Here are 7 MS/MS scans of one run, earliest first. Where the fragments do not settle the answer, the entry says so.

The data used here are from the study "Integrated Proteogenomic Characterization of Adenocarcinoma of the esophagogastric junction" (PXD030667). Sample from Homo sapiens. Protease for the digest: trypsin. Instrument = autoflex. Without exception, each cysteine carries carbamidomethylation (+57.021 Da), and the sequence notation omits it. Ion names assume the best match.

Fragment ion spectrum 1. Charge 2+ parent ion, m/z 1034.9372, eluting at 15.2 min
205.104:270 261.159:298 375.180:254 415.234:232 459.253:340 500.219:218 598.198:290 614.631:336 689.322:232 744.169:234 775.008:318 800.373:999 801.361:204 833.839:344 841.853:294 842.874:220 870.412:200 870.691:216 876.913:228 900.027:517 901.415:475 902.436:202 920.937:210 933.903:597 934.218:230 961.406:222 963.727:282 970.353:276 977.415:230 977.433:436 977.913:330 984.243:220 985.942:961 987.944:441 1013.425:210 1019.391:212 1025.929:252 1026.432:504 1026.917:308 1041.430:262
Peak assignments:
y2: 261.159
y4: 459.253
y7: 800.373
y15^2: 841.853
y8: 901.415
y17^2: 933.903
y18^2: 977.433
p-H3PO4^2: 985.942
p-H2O^2: 1025.929
p-NH3^2: 1026.432
Peptide candidates:
* DSPSKS[Phospho]SAEAQTPEDTPNK	55%
* DSPSKSS[Phospho]AEAQTPEDTPNK	25%
Observed mass: 2067.860 Da

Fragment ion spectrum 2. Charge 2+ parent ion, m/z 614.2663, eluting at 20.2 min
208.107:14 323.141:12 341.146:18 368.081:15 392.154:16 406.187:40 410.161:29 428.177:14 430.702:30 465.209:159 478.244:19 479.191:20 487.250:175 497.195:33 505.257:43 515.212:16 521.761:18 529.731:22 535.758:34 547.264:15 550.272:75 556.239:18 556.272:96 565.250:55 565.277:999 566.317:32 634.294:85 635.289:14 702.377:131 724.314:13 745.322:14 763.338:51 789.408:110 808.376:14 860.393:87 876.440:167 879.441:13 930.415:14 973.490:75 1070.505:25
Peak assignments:
b4-H3PO4: 341.146
b5-H3PO4: 428.177
y9-H2O^2: 478.244
y9^2: 487.250
b6-H3PO4: 515.212
y10-H3PO4^2: 521.761
p-H3PO4^2: 565.277
y6: 702.377
y7: 789.408
y8: 876.440
y9: 973.490
Peptide candidates:
* SS[Phospho]PSSSPTLER	95%
Matched intensity: 62% | Backbone bonds with an ion: 4 of 10 | Observed mass: 1226.518 Da

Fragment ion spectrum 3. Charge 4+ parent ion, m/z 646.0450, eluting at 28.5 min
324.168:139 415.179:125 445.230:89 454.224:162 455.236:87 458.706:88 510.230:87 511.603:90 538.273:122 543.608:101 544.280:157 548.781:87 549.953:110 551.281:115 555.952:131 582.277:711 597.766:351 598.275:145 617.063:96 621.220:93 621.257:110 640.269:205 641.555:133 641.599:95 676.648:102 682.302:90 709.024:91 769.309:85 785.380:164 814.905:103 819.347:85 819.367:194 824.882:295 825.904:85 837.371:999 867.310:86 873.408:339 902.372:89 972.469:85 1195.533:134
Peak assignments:
y5^2: 324.168
internal PTSE: 415.179
b9-H2O^2: 458.706
b5: 510.230
y10-H3PO4^2: 548.781
internal PPGDAL: 551.281
y16^3: 582.277
y10^2: 597.766
b6-H2O: 621.257
p-H2O^4: 641.555
b8-H2O: 819.367
b8: 837.371
Peptide candidates:
* HSPTSEPTPPGDALPPVSS[Phospho]PHTHR	45%
* HSPTSEPTPPGDALPPVS[Phospho]SPHTHR	10%
Observed mass: 2580.151 Da

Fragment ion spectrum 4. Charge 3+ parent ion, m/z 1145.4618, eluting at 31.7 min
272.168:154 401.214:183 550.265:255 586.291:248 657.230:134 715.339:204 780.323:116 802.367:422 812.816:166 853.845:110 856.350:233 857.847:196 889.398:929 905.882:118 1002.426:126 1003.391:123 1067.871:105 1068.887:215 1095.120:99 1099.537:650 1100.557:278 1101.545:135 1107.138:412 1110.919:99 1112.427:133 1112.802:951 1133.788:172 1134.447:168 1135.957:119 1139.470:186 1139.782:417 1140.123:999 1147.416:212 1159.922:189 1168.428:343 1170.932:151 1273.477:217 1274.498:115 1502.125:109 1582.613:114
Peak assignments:
y2: 272.168
y3: 401.214
y10^2: 550.265
y5: 586.291
y6: 715.339
y7: 802.367
b14^2: 812.816
b15-NH3^2: 853.845
y16^2: 856.350
y8: 889.398
y17^2: 905.882
b18^2: 1067.871
y10: 1099.537
p-H3PO4^3: 1112.802
y21^2: 1135.957
p-H2O^3: 1139.470
p-NH3^3: 1139.782
p-NH3^3 13C: 1140.123
b21-NH3^2: 1159.922
b21^2: 1168.428
b23^2: 1273.477
Peptide candidates:
* ESESALM[Oxidation]EDRDESEVS[Phospho]DEGGSPISSEGQEPR	45%
* ESES[Phospho]ALM[Oxidation]EDRDESEVSDEGGSPISSEGQEPR	15%
* ESESALM[Oxidation]EDRDESEVSDEGGS[Phospho]PISSEGQEPR	10%
* ES[Phospho]ESALM[Oxidation]EDRDESEVSDEGGSPISSEGQEPR	10%
Observed mass: 3433.364 Da

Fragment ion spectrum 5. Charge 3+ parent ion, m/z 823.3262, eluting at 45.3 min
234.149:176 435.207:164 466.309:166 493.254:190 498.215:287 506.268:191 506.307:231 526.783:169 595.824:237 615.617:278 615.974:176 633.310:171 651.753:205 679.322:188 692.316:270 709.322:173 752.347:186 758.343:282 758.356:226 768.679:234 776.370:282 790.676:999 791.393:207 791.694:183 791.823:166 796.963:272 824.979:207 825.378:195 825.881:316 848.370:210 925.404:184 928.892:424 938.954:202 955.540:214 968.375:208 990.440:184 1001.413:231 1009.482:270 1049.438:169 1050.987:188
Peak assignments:
y2: 234.149
b5-H3PO4: 498.215
y10^2: 679.322
p-H3PO4^3: 790.676
y8-H3PO4: 990.440
y15^2: 1001.413
y16-NH3^2: 1049.438
Peptide candidates:
* S[Phospho]GELEQEEERLS[Phospho]KEWEDSK	60%
* S[Phospho]GELEQEEERLSKEWEDS[Phospho]K	20%
* SGELEQEEERLS[Phospho]KEWEDS[Phospho]K	10%
Observed mass: 2466.957 Da

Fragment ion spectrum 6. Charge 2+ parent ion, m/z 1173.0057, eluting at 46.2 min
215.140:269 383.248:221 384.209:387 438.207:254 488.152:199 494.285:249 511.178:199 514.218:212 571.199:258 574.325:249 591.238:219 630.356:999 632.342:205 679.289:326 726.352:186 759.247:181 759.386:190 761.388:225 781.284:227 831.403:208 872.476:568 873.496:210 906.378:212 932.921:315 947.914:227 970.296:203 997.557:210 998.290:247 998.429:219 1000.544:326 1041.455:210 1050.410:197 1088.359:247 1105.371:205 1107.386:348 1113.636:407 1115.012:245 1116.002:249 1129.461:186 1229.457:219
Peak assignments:
a2: 215.140
y6: 630.356
y7: 759.386
y8: 872.476
y9: 1000.544
y10: 1113.636
Peptide candidates:
* ELDDSSSES[Phospho]SDLQLEGPSTLR	30%
* ELDDSSSESS[Phospho]DLQLEGPSTLR	20%
* ELDDSSS[Phospho]ESSDLQLEGPSTLR	15%
* ELDDSS[Phospho]SESSDLQLEGPSTLR	10%
Observed mass: 2343.997 Da

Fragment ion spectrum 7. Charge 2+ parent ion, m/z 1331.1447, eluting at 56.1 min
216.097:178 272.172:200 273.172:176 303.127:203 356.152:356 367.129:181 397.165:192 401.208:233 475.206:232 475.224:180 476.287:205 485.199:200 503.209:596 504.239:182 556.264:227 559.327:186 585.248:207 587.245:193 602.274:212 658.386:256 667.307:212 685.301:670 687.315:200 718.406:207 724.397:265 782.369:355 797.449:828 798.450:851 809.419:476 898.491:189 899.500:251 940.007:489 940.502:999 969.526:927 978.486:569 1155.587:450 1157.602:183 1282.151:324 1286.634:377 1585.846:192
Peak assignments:
b2: 216.097
y2: 272.172
b3: 303.127
b4-H2O: 356.152
y3: 401.208
b5-H2O: 485.199
b5: 503.209
b6-NH3: 585.248
b6: 602.274
b7-H3PO4: 685.301
b8-H3PO4: 782.369
y7: 797.449
y7 13C: 798.450
y8: 898.491
y18^2: 940.007
y18^2 13C: 940.502
y9: 969.526
b10-H3PO4: 978.486
y11: 1155.587
p-H3PO4^2: 1282.151
y12: 1286.634
y15: 1585.846
Peptide candidates:
* TNSAEVT[Phospho]PPVLSVMGEATPVSIEPR	95%
* TNSAEVTPPVLS[Phospho]VMGEATPVSIEPR	5%
Matched intensity: 71% | Backbone bonds with an ion: 13 of 24 | Observed mass: 2660.275 Da